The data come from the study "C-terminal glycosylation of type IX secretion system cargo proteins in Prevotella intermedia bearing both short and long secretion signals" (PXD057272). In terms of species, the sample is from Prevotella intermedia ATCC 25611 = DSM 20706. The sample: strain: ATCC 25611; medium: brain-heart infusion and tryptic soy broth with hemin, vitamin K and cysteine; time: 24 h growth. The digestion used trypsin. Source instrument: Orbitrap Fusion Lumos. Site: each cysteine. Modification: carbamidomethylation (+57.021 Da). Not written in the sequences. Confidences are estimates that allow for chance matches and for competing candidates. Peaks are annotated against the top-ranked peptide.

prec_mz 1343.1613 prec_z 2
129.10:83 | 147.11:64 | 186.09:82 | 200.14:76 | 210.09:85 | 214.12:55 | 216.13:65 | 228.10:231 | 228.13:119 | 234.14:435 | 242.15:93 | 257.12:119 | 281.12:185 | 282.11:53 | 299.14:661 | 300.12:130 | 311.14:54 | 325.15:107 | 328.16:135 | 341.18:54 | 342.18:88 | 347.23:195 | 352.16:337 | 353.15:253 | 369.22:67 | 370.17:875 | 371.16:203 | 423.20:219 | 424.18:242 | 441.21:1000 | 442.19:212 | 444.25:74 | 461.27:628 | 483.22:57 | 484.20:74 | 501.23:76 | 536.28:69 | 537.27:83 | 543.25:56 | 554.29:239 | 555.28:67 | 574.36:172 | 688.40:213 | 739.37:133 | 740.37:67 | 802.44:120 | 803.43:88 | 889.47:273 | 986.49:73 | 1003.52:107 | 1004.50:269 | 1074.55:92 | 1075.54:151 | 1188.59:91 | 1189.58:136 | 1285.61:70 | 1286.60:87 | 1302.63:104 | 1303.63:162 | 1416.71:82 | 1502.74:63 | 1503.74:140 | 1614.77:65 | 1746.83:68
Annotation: nothing assigned
Likeliest peptide: no reliable match